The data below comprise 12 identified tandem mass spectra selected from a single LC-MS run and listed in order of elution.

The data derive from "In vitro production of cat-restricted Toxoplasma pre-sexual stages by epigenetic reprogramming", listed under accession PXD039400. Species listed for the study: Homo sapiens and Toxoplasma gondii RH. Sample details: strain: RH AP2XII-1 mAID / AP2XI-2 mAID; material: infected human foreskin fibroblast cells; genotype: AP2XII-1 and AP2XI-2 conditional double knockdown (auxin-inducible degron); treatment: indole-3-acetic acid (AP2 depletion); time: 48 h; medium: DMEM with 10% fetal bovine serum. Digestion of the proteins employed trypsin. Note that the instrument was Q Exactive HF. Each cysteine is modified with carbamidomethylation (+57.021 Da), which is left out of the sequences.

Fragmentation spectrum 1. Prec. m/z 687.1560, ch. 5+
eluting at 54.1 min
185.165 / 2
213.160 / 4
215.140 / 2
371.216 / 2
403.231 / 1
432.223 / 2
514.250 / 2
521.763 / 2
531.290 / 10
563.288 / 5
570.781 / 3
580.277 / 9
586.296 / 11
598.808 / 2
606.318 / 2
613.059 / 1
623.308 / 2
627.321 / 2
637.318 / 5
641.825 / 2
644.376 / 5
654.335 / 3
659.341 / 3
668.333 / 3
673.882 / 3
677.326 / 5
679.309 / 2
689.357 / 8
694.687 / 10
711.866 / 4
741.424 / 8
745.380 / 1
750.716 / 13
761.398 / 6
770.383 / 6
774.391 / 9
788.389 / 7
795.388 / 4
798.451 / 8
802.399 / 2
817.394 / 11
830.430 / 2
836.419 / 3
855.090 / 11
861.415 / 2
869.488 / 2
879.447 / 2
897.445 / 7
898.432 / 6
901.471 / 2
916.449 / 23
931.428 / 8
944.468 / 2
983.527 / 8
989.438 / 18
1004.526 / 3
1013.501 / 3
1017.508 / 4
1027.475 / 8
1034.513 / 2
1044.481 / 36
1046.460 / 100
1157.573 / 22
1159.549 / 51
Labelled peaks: 371.22 is y8²⁺ | 403.23 is y4 | 531.29 is y6 | 644.38 is y7 | 694.69 is b19³⁺ | 711.87 is b12²⁺ | 741.42 is y8 | 750.72 is b21³⁺ | 761.40 is b13²⁺ | 774.39 is b22³⁺ | 798.45 is y9 | 817.39 is b7 | 855.09 is b25³⁺ | 869.49 is y10 | 944.47 is b17²⁺ | 983.53 is y12
Leading candidate: KGEEHHVQHLLNVHAASHGPAAQGGAGPLGAGAQK
Conf.: 90%
Formula: C147H231N51O45
Error: +2.4 ppm
Order not shown by the fragments: K1-V7, Q8-N12, H14-S17, H18-G19, P20-A21, G30-A31, G32-K35

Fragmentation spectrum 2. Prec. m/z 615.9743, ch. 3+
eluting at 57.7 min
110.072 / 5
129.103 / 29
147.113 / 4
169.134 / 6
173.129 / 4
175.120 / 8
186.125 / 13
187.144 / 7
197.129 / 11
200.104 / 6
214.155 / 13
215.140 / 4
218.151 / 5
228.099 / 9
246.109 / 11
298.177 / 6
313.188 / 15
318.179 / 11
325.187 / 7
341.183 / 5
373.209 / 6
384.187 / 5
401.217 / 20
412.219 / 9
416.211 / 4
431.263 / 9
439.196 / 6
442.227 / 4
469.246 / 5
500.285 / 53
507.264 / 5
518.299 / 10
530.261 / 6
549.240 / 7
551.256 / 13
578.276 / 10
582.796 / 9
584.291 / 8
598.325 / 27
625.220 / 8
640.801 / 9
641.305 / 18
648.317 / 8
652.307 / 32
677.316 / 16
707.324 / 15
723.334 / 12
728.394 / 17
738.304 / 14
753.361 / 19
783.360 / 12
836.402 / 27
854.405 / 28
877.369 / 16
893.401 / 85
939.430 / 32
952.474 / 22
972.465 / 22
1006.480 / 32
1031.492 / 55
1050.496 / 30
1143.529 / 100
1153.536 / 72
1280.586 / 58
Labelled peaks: 110.07 is imm H | 175.12 is y1 | 214.16 is a2 | 325.19 is internal PVQ | 384.19 is y3-NH3 | 401.22 is y3 | 500.29 is y4 | 551.26 is b10-NH3²⁺ | 640.80 is y11²⁺ | 728.39 is y6 | 836.40 is b15²⁺ | 972.47 is b9-NH3 | 1143.53 is y10 | 1280.59 is y11
Leading candidate: QLPVQHGDNEIDVPER
Conf.: 90%
Formula: C78H124N24O28
Error: -0.3 ppm
Order not shown by the fragments: Q1-Q5, G7-E10, I11-D12, P14-E15
Likely interfering peptide: NVEDDQHIWESSADAK (3+, m/z 615.28): 147.11 is y1 | 218.15 is y2 | 578.28 is y6 | 707.32 is y7 | 893.40 is y8 | 1006.48 is y9

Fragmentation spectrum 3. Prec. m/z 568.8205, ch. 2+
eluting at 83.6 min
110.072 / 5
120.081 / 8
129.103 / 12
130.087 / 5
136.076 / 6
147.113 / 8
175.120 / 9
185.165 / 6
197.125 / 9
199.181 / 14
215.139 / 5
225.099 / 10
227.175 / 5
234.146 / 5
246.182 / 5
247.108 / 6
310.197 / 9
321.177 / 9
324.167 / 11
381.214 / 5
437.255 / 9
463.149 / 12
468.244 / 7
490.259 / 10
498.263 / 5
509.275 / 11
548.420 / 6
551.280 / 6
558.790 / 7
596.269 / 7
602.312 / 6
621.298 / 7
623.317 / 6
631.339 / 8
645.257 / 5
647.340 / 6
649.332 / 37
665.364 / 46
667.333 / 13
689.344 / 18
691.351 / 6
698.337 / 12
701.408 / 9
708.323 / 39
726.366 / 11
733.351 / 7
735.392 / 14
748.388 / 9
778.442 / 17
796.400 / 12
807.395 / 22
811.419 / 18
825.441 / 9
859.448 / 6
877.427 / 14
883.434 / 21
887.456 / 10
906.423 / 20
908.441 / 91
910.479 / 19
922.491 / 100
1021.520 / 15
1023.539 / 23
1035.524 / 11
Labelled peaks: 120.08 is imm F | 129.10 is y1-H2O | 130.09 is y1-NH3 | 147.11 is y1 | 381.21 is y8-NH3²⁺ | 509.28 is y5 | 665.36 is y7 | 778.44 is y8 | 1023.54 is y11
Leading candidate: LGSTLGVGTFGK
Conf.: 90%
Formula: C51H85N13O16
Error: +2.4 ppm
Order not shown by the fragments: G2-T4, G6-V7, G8-G11

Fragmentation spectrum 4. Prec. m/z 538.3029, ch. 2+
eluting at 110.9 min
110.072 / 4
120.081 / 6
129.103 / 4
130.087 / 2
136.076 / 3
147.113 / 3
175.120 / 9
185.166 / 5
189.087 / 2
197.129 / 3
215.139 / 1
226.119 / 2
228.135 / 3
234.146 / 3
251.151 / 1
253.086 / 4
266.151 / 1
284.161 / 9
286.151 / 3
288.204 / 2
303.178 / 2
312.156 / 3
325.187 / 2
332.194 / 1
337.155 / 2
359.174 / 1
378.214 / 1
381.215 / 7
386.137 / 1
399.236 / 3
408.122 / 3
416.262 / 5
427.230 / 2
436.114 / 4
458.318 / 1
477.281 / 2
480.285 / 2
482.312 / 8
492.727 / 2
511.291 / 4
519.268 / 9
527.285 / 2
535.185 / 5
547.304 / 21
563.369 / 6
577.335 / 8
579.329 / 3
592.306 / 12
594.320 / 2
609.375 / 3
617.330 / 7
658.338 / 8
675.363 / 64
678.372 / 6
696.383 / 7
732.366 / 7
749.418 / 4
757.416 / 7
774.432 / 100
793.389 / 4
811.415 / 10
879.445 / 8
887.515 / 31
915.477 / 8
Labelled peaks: 175.12 is y1 | 189.09 is b2 | 197.13 is internal TI-H2O | 215.14 is internal TI | 228.14 is internal VQ | 284.16 is b3-H2O | 286.15 is y2-NH3 | 303.18 is y2 | 359.17 is internal VQM | 399.24 is y3-NH3 | 416.26 is y3 | 511.29 is b5-H2O | 547.30 is y4 | 658.34 is y5-NH3 | 675.36 is y5 | 774.43 is y6 | 887.52 is y7
Leading candidate: STIVQMLQR
Conf.: 99%
Formula: C45H82N14O14S
Error: +5.3 ppm
Order not shown by the fragments: S1-T2

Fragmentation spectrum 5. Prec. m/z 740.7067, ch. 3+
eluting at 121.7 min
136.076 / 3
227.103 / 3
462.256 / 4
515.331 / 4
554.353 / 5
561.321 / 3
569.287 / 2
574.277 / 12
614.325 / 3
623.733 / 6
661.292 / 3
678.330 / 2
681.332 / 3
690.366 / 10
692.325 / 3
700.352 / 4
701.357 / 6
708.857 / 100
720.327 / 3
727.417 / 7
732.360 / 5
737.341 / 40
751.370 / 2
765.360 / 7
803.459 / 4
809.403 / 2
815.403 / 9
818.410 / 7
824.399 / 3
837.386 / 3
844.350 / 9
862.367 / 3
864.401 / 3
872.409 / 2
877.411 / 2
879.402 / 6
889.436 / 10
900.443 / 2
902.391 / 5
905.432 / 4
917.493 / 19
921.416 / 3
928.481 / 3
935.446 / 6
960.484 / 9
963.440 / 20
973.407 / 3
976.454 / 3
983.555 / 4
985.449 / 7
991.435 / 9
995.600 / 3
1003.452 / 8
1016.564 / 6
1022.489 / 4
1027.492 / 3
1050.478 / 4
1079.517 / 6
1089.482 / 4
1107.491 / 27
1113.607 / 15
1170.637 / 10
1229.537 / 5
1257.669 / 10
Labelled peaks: 136.08 is imm Y | 227.10 is internal PE | 462.26 is y4 | 561.32 is y5 | 574.28 is b5 | 690.37 is y6 | 737.34 is b6 | 803.46 is y7 | 815.40 is y15-NH3²⁺ | 917.49 is y8 | 935.45 is a8 | 963.44 is b8 | 1016.56 is y9 | 1050.48 is b9 | 1089.48 is b10-H2O | 1107.49 is b10 | 1113.61 is y10 | 1170.64 is y11 | 1257.67 is y12
Leading candidate: RVTCGYPESGPVNLEVDLSK
Conf.: 99%
Formula: C95H154N26O33S
Error: +4.1 ppm
Order not shown by the fragments: R1-G5, P7-E8, D17-K20

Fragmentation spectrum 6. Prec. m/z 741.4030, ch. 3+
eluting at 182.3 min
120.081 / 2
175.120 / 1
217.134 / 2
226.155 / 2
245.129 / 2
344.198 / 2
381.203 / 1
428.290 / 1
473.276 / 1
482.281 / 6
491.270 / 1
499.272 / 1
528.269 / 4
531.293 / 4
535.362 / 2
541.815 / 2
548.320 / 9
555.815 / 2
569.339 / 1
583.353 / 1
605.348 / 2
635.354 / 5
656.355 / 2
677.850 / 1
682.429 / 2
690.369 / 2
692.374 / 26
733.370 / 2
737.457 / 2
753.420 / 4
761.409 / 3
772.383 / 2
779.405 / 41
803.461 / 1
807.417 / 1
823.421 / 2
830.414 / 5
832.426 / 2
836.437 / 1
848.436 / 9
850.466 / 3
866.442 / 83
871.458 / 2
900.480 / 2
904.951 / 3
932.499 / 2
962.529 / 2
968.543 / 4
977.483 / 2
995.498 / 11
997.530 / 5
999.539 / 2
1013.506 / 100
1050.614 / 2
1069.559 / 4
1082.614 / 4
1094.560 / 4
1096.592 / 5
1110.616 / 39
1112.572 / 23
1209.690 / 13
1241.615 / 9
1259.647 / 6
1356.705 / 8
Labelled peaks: 120.08 is imm F | 175.12 is y1 | 217.13 is internal PF-CO | 226.16 is internal PK | 245.13 is internal PF | 344.20 is internal PFV | 381.20 is y7-H2O²⁺ | 473.28 is b9-H2O²⁺ | 482.28 is b9²⁺ | 491.27 is internal PFVF | 528.27 is internal PVTTE | 531.29 is y4-NH3 | 535.36 is b5 | 548.32 is y4 | 555.82 is b10²⁺ | 605.35 is b11²⁺ | 635.35 is y5 | 692.37 is y6 | 737.46 is b7 | 779.41 is y7 | 848.44 is y8-H2O | 866.44 is y8 | 995.50 is y9-H2O | 997.53 is y18-H2O²⁺ | 1013.51 is y9 | 1094.56 is y10-H2O | 1110.62 is b10 | 1112.57 is y10 | 1209.69 is b11 | 1259.65 is y11 | 1356.71 is y12
Leading candidate: LPKPVTTEPFVFSSGSPYIR
Conf.: 99%
Formula: C105H160N24O29
Error: +4.0 ppm
Order not shown by the fragments: L1-V5, P17-I19

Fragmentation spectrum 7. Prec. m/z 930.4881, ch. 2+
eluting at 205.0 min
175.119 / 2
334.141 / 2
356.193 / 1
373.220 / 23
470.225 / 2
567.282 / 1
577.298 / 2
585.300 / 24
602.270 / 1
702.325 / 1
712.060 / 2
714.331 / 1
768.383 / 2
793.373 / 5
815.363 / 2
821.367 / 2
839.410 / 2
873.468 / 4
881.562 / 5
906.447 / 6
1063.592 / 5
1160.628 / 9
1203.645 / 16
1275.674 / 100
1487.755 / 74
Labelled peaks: 175.12 is y1 | 334.14 is b3 | 356.19 is y3-NH3 | 373.22 is y3 | 585.30 is y5 | 1063.59 is b9 | 1275.67 is b11 | 1487.76 is b13
Leading candidate: DAFLLYALRPDPDPTR
Conf.: 90%
Formula: C85H130N22O25
Error: +2.1 ppm
Order not shown by the fragments: D1-F3, L4-R9, P10-D11, P12-D13, P14-T15

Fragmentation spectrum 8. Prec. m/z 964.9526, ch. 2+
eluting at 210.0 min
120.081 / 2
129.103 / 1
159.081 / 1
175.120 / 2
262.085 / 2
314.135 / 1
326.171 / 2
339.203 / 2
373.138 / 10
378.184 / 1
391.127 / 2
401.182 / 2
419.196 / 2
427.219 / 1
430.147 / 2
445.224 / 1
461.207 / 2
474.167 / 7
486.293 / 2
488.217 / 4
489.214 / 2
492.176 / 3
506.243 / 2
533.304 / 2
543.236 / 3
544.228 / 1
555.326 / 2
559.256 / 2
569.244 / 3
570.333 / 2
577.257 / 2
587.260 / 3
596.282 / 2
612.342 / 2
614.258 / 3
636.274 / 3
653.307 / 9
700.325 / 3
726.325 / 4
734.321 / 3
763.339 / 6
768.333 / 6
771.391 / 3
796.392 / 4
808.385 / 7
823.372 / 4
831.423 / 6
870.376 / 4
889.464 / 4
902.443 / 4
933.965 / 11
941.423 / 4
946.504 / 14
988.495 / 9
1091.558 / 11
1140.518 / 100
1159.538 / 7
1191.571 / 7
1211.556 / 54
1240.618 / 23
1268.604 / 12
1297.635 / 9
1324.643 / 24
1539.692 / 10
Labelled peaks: 120.08 is imm F | 129.10 is y1-H2O | 262.09 is b2 | 378.18 is y3 | 391.13 is b3 | 474.17 is b4-H2O | 488.22 is internal PFQD | 489.21 is y4-NH3 | 492.18 is b4 | 506.24 is y4 | 587.26 is b5-H2O | 636.27 is y5-NH3 | 653.31 is y5 | 700.33 is b6-H2O | 763.34 is internal PFQDFQ | 768.33 is y6 | 1140.52 is y9 | 1211.56 is y10 | 1324.64 is y11
Leading candidate: CTETLLAPFQDFQCAK
Conf.: 99%
Formula: C84H129N21O27S2
Error: +5.1 ppm
Order not shown by the fragments: C1-T2, P8-Q10, C14-K16

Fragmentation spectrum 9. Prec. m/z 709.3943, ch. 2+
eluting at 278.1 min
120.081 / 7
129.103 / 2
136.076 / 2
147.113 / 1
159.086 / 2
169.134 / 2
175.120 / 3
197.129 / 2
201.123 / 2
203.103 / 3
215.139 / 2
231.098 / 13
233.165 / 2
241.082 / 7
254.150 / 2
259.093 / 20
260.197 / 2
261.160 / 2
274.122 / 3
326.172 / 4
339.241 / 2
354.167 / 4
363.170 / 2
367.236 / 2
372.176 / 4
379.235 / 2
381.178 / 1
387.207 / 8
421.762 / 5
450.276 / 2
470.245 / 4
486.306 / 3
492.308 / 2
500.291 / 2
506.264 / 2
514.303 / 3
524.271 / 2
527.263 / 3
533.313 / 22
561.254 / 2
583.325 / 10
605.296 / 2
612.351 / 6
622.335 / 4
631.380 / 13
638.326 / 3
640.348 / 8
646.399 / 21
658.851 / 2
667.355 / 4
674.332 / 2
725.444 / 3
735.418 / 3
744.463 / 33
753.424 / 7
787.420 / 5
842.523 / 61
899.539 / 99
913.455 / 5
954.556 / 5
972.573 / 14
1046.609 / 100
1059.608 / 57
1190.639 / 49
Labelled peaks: 120.08 is imm F | 129.10 is y1-H2O | 147.11 is y1 | 169.13 is internal PV-CO | 197.13 is internal PV | 231.10 is a2 | 233.17 is internal IF-CO | 241.08 is b2-H2O | 254.15 is internal GPV | 259.09 is b2 | 260.20 is y2 | 261.16 is internal IF | 274.12 is internal IC | 354.17 is b3-H2O | 367.24 is internal GPVI | 372.18 is b3 | 387.21 is internal ICL | 421.76 is y7²⁺ | 450.28 is y8²⁺ | 470.25 is internal PVIC | 500.29 is internal ICLL | 533.31 is y4 | 583.33 is internal PVICL | 646.40 is y5 | 842.52 is y7 | 899.54 is y8 | 1046.61 is y9
Leading candidate: EEIFGPVICLLK
Conf.: 99%
Formula: C66H108N14O18S
Error: +3.8 ppm
Order not shown by the fragments: P6-V7, C9-L10

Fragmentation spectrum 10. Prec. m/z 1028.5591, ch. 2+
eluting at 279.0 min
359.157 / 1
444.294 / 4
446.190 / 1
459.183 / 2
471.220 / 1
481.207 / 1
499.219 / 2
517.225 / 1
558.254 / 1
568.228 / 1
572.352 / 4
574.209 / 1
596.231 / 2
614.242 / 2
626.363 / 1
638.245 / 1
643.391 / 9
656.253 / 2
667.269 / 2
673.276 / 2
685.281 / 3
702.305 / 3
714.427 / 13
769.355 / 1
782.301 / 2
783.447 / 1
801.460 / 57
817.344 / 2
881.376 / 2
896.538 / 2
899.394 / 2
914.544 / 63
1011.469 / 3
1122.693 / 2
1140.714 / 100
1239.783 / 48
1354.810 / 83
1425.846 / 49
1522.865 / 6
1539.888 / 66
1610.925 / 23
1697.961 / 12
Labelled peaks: 359.16 is b4 | 444.29 is y4 | 446.19 is b5 | 499.22 is b6-H2O | 517.23 is b6 | 572.35 is y5 | 614.24 is b7-NH3 | 626.36 is y6-NH3 | 643.39 is y6 | 685.28 is b8-NH3 | 702.31 is b8 | 714.43 is y7 | 783.45 is y8-H2O | 801.46 is y8 | 896.54 is y9-H2O | 914.54 is y9 | 1011.47 is b11-H2O | 1122.69 is y11-H2O | 1140.71 is y11 | 1239.78 is y12 | 1354.81 is y13 | 1425.85 is y14 | 1522.87 is y15-NH3 | 1539.89 is y15 | 1610.93 is y16 | 1697.96 is y17
Leading candidate: GSVDSANADVLLLSAAQGVLR
Conf.: 99%
Formula: C87H150N26O31
Error: +3.7 ppm
Order not shown by the fragments: G1-D4, G18-R21

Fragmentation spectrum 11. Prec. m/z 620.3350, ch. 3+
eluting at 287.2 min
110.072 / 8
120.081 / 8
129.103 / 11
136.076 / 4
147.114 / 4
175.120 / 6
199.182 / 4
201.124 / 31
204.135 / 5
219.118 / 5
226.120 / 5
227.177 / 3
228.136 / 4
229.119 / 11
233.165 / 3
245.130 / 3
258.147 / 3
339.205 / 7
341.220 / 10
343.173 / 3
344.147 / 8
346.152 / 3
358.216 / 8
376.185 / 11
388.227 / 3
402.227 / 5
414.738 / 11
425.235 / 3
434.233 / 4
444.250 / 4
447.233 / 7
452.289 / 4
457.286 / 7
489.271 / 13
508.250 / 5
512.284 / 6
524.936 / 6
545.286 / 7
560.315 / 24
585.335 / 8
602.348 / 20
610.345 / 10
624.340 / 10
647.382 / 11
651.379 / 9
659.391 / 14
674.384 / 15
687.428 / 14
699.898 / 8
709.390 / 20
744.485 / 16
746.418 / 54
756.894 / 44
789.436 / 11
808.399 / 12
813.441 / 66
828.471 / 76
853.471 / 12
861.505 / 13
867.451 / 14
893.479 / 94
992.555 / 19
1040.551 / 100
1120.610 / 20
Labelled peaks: 110.07 is imm H | 120.08 is imm F | 175.12 is y1 | 219.12 is a2 | 343.17 is y3-NH3 | 447.23 is y4 | 560.32 is y5 | 659.39 is y6 | 746.42 is y7 | 867.45 is b7 | 893.48 is y8 | 992.56 is y9 | 1120.61 is y10
Leading candidate: M(+15.99)VELLHQVFSVLSNAR
Conf.: 99%
Formula: C82H135N23O24S
Error: +3.3 ppm
Order not shown by the fragments: M1-H6, S13-A15

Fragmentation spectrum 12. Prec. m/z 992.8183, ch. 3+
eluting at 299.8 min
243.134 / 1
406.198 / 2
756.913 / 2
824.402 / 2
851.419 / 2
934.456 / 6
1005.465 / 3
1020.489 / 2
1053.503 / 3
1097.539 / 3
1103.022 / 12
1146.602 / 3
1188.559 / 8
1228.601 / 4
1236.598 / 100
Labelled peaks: 243.13 is b2 | 406.20 is b3 | 824.40 is y14²⁺ | 934.46 is y8 | 1103.02 is y19²⁺ | 1236.60 is y22²⁺
Leading candidate: ELYVPGIVEAEEEVERAEPGSEELFR
Conf.: 90%
Formula: C131H202N32O47
Error: -2.3 ppm
Order not shown by the fragments: E1-L2, P5-I7, V8-E12, E13-E18, P19-R26